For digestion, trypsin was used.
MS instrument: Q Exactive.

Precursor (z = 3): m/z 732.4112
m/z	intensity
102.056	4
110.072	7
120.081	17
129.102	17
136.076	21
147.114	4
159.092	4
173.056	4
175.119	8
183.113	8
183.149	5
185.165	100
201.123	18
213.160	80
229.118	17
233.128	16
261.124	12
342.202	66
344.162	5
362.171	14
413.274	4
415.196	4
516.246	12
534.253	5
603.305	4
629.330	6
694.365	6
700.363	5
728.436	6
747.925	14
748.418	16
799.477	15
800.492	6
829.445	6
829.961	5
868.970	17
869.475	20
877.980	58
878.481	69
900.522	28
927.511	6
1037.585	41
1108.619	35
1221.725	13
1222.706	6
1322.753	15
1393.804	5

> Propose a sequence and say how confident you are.
  LVEVPYTATLAHTANALLAAR (confidence 99%)

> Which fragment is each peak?
a2 at 185.165, b2 at 213.160, y17 2+ isotope at 878.481, b3 at 342.202, y17 2+ at 877.980, y10 at 1037.585, y11 at 1108.619, y9 at 900.522, imm. Y at 136.076, y17-NH3 2+ at 869.475, internal VE-CO at 201.123, internal VE at 229.118, y17-H2O 2+ at 868.970, internal PY-CO at 233.128, y8 at 799.477, y13 at 1322.753, internal PYT at 362.171, y15 2+ at 747.925, internal PY at 261.124, y1 at 175.119, imm. H at 110.072, y7 at 728.436, y18 2+ at 927.511, y16 2+ at 829.445, internal PYT-H2O at 344.162, y14 at 1393.804, internal PYTAT at 534.253, imm. E at 102.056

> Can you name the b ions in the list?
b2 and b3.